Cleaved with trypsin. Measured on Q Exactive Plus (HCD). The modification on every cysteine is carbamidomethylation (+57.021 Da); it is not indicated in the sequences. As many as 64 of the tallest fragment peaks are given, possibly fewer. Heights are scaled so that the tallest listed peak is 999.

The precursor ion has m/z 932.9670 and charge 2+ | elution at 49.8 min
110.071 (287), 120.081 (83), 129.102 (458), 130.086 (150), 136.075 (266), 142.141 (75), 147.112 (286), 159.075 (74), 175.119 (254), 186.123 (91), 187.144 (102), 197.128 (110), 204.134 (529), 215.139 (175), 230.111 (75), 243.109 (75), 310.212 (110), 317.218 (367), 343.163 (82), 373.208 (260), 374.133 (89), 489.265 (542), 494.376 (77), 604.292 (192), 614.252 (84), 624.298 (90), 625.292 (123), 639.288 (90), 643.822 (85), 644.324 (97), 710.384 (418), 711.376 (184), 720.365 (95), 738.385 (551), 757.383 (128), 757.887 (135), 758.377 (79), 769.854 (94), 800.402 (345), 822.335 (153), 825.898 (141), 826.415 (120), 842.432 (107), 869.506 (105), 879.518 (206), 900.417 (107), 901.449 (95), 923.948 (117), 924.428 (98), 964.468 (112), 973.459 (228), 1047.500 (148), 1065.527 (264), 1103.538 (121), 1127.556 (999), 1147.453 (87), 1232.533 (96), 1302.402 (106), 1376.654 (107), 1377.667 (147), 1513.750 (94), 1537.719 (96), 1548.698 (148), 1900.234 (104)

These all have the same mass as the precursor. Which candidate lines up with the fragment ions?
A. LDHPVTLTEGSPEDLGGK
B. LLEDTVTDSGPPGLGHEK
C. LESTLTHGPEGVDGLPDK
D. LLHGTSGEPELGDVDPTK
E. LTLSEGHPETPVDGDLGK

Choice E, LTLSEGHPETPVDGDLGK.

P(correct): 99%
Annotation:
1127.556: y11
738.385: b7
489.265: y5
204.134: y2
129.102: y1-H2O
710.384: a7
317.218: y3
800.402: y8
110.071: imm(H)
147.112: y1
1065.527: b10
604.292: y6
215.139: b2
130.086: y1-NH3
1047.500: b10-H2O
1548.698: b15
1377.667: b13 isotope
825.898: y16++
923.948: p-H2O++
964.468: b9
310.212: b3-H2O
197.128: b2-H2O
1376.654: b13
187.144: a2
1537.719: y15
901.449: y9
720.365: b7-H2O
186.123: y2-H2O
624.298: y12-NH3++
343.163: GDLG internal